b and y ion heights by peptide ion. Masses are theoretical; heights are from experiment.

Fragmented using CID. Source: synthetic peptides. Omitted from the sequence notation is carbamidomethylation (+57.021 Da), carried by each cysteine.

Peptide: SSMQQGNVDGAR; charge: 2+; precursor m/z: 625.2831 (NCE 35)
246.156[3] <y2>
303.178[28] <y3>
306.112[4] <b3>
418.204[50] <y4>
434.170[18] <b4>
472.731[26] <y9^2+>
517.273[24] <y5>
562.229[37] <b5>
581.767[5] <y11^2+>
619.250[9] <b6>
631.316[6] <y6>
688.337[100] <y7>
733.293[9] <b7>
816.396[71] <y8>
832.362[19] <b8>
944.454[21] <y9>
947.389[15] <b9>
1004.410[2] <b10>
1075.447[10] <b11>

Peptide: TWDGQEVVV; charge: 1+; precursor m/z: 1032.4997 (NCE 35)
403.161[3] <b3>
588.241[9] <b5>
630.346[5] <y6>
717.284[14] <b6>
745.373[5] <y7>
816.352[61] <b7>
915.421[100] <b8>

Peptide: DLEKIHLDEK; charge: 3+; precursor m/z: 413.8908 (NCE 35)
147.113[2] <y1>
229.118[7] <b2>
276.155[21] <y2>
321.166[2] <y5^2+>
358.161[5] <b3>
368.703[6] <b6^2+>
377.708[2] <y6^2+>
391.182[13] <y3>
425.245[4] <b7^2+>
441.756[4] <y7^2+>
482.759[100] <b8^2+>
486.256[2] <b4>
504.266[7] <y4>
506.277[43] <y8^2+>
547.280[6] <b9^2+>
562.819[3] <y9^2+>
599.340[2] <b5>
641.325[2] <y5>
736.399[8] <b6>
754.409[2] <y6>

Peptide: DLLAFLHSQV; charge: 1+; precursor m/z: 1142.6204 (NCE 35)
413.239[4] <b4>
470.236[34] <y4>
560.308[13] <b5>
583.320[16] <y5>
673.392[21] <b6>
730.388[20] <y6>
801.425[17] <y7>
810.451[80] <b7>
897.483[76] <b8>
914.509[23] <y8>
1025.542[100] <b9>
1027.594[23] <y9>

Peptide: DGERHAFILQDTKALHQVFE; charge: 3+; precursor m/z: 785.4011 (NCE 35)
295.129[16] <y2>
298.133[4] <b5^2+>
333.651[9] <b6^2+>
394.197[9] <y3>
407.186[34] <b7^2+>
458.199[4] <b4>
463.728[59] <b8^2+>
486.269[5] <y8^2+>
520.270[41] <b9^2+>
522.256[11] <y4>
536.793[16] <y9^2+>
584.299[50] <b10^2+>
594.306[7] <y10^2+>
595.258[16] <b5>
641.812[52] <b11^2+>
658.336[7] <y11^2+>
659.315[39] <y5>
666.295[16] <b6>
692.336[29] <b12^2+>
714.878[12] <y12^2+>
756.384[29] <b13^2+>
771.420[25] <y13^2+>
772.399[21] <y6>
791.902[9] <b14^2+>
813.364[21] <b7>
843.436[18] <y7>
844.954[12] <y14^2+>
848.444[57] <b15^2+>
880.473[7] <y15^2+>
916.974[100] <b16^2+>
926.448[39] <b8>
949.002[11] <y16^2+>
971.531[12] <y8>
981.003[63] <b17^2+>
1027.052[5] <y17^2+>
1030.537[91] <b18^2+>
1039.532[32] <b9>
1072.579[11] <y9>
1091.574[5] <y18^2+>
1104.071[5] <b19^2+>
1120.085[2] <y19^2+>
1167.591[9] <b10>
1187.605[7] <y10>
1282.617[21] <b11>
1315.664[4] <y11>
1383.665[2] <b12>
1428.748[2] <y12>

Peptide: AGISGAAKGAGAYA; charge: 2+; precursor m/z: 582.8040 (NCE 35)
242.150[3] <b3>
253.118[13] <y2>
324.155[2] <y3>
329.182[5] <b4>
381.177[5] <y4>
386.203[3] <b5>
418.717[1] <y10^2+>
421.230[2] <b11^2+>
452.214[2] <y5>
456.749[7] <b12^2+>
457.241[11] <b6>
462.233[3] <y11^2+>
509.235[8] <y6>
518.775[10] <y12^2+>
528.278[15] <b7>
538.280[100] <b13^2+>
547.285[8] <y13^2+>
637.330[9] <y7>
656.373[7] <b8>
708.367[13] <y8>
713.394[2] <b9>
779.405[5] <y9>
784.431[14] <b10>
836.426[13] <y10>
841.453[4] <b11>
912.490[35] <b12>
923.458[14] <y11>

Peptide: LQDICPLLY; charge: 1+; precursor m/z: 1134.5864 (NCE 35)
357.177[2] <b3>
470.261[3] <b4>
505.302[24] <y4>
630.292[14] <b5>
665.333[26] <y5>
727.344[3] <b6>
778.417[3] <y6>
840.428[33] <b7>
893.444[2] <y7>
953.512[100] <b8>

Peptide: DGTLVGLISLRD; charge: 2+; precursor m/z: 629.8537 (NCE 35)
274.103[4] <b3>
290.146[6] <y2>
358.719[1] <y6^2+>
387.187[8] <b4>
403.230[13] <y3>
486.256[28] <b5>
490.262[41] <y4>
493.306[2] <y9^2+>
543.277[5] <b6>
543.830[1] <y10^2+>
563.335[100] <b11^2+>
572.340[1] <y11^2+>
603.346[26] <y5>
656.361[12] <b7>
716.430[7] <y6>
769.445[25] <b8>
773.452[68] <y7>
856.477[10] <b9>
872.520[22] <y8>
969.562[3] <b10>
985.604[4] <y9>

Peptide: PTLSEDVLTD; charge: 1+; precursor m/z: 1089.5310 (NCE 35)
312.192[2] <b3>
399.224[4] <b4>
528.266[18] <b5>
643.293[43] <b6>
742.362[74] <b7>
778.346[9] <y7>
855.446[100] <b8>
891.431[6] <y8>
956.494[92] <b9>
992.478[2] <y9>